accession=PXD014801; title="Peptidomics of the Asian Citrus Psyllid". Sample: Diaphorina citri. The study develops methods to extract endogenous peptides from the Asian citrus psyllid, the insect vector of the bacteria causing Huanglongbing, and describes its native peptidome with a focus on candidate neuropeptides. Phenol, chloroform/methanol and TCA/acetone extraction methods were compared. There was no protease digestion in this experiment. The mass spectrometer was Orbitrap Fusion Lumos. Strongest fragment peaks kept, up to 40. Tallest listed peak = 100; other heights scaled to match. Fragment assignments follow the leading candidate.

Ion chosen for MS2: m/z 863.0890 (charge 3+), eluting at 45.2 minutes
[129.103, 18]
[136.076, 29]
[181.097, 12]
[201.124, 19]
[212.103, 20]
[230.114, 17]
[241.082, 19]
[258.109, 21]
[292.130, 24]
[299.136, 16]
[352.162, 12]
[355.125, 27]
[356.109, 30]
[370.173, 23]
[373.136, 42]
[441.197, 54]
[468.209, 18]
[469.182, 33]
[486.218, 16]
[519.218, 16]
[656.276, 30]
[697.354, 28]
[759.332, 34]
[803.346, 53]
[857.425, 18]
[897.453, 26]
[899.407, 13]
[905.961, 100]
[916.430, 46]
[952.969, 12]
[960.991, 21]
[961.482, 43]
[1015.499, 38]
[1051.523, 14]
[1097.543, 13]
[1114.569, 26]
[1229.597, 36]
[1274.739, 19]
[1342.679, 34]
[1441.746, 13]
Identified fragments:
ion	m/z
immonium Y	136.076
PN internal	212.103
a2	230.114
b2-NH3	241.082
b2	258.109
YQ internal	292.130
PNS internal	299.136
b3-H2O	355.125
b3-NH3	356.109
PNSA internal	370.173
b3	373.136
b4-H2O	468.209
b4	486.218
y4	519.218
y5	656.276
b6-H2O	759.332
y6	803.346
y16-NH3++	897.453
y7-NH3	899.407
y16++	905.961
y7	916.430
y17-H2O++	960.991
y17-NH3++	961.482
y8	1015.499
y18++	1051.523
y9-NH3	1097.543
y9	1114.569
y10	1229.597
y11	1342.679
y12	1441.746
Plausible peptides: {"QEDIYQPNSAVLDVVIFHRDDN": 0.99}
Chemical formula: C113H171N31O39
Monoisotopic mass: 2586.2350 Da
Error: +3.9 ppm
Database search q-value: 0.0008
Protein: Allergen Cr-PI (LOC103514781, A0A1S4EI64)
Residues: 992-1013
Taxon: Diaphorina citri
Measured neutral mass: 2586.245 Da
Residues the ladder does not order: Q1-E2, Y5-Q6, P7-A10, R19-N22